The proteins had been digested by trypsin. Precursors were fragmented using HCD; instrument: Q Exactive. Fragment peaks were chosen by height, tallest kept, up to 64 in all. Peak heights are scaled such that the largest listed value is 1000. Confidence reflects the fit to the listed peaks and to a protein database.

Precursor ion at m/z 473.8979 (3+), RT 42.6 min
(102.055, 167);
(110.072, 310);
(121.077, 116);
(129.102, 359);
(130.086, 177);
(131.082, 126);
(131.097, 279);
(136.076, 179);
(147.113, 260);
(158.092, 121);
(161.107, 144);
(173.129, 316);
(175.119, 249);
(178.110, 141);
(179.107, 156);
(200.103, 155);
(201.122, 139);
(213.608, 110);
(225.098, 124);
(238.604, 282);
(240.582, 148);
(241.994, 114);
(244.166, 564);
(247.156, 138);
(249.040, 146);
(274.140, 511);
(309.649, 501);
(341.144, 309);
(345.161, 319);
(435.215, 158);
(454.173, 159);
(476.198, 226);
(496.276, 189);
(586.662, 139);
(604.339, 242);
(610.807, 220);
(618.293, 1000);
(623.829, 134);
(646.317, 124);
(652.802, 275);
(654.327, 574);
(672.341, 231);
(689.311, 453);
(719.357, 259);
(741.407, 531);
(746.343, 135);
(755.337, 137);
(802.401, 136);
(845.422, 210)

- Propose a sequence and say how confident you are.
  SHHNVGGLPENMK
Reliability: near certain, 99%

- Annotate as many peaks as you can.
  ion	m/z
Imm-E	102.055
Imm-H	110.072
y1-H2O	129.102
y1-NH3	130.086
y1	147.113
b2	225.098
b4 2+	238.604
y5 2+	309.649
internal PEN	341.144
b7 2+	345.161
b4	476.198
y5	618.293
b7	689.311
b8	802.401
y8	845.422

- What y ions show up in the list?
  y1, y5 and y8.

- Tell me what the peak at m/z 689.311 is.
  m/z 689.311 corresponds to b7, i.e. the first 7 residues (SHHNVGG), charge 1+.

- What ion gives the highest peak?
  Peak m/z 618.293 -> y5: the last 5 residues (PENMK), charge 1+.

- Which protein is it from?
  GMP synthase [glutamine-hydrolyzing] (LOC112286019, A9RGM9), residues 373 to 385.